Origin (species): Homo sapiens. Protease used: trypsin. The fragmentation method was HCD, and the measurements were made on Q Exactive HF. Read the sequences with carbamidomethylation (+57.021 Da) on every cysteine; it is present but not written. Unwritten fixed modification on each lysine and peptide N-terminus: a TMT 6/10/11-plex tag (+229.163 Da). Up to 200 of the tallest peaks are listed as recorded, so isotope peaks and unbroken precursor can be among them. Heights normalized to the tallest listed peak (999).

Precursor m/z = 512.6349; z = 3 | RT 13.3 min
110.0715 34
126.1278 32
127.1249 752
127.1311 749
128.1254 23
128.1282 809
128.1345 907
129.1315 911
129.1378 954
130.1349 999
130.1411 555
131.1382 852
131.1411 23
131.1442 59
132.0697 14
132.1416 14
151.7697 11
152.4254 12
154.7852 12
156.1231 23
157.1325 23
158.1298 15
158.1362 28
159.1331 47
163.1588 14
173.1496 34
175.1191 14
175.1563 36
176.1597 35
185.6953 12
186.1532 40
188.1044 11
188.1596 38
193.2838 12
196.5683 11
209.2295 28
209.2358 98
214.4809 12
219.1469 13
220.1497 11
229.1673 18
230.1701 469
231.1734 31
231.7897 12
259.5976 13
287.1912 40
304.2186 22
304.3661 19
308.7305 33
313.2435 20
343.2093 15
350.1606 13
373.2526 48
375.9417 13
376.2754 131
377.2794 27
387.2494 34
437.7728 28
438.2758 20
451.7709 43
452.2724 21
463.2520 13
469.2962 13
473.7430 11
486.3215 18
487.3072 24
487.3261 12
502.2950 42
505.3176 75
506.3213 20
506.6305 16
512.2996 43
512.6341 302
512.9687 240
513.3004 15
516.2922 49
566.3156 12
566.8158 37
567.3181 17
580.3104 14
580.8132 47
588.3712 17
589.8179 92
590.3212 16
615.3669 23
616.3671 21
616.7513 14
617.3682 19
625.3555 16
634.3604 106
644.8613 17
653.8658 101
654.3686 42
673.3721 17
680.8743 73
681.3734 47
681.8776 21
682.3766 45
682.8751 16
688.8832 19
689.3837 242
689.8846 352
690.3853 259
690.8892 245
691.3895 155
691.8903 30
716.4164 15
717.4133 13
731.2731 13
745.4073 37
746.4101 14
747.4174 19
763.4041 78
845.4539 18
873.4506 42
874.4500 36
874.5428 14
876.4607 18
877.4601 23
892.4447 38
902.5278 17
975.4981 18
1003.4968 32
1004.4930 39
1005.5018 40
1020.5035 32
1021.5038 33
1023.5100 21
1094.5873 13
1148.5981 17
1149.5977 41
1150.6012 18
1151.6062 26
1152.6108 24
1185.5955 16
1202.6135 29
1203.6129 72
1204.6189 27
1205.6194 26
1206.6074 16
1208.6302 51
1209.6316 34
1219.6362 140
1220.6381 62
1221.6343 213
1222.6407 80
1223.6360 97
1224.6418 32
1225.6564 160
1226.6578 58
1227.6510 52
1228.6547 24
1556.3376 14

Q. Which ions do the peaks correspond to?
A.
y1: 376.2754
y2: 505.3176
y3: 634.3604
y4: 763.4041
y5: 892.4447
y6²⁺: 625.3555
b1: 287.1912
b3²⁺: 387.2494
b4: 902.5278
b4²⁺: 451.7709
b5²⁺: 516.2922
b6²⁺: 580.8132
y2-H2O: 487.3072
a4: 874.5428
prec-H2O³⁺: 506.6305
prec³⁺: 512.6341
intact tag: 230.1701
reporter ion: 126.1278
reporter ion: 127.1249
reporter ion: 127.1311
reporter ion: 128.1254
reporter ion: 128.1282
reporter ion: 128.1345
reporter ion: 129.1315
reporter ion: 129.1378
reporter ion: 130.1349
reporter ion: 130.1411
reporter ion: 131.1382
reporter ion: 131.1411
reporter ion: 131.1442
intact tag iso1: 231.1734
y1 iso1: 377.2794
b4²⁺ iso1: 452.2724
y2 iso1: 506.3213
prec³⁺ iso1: 512.9687
prec³⁺ iso2: 513.3004

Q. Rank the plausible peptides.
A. GKEEEEK (almost certain, 99%)

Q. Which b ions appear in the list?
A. b1, b3, b4, b5 and b6.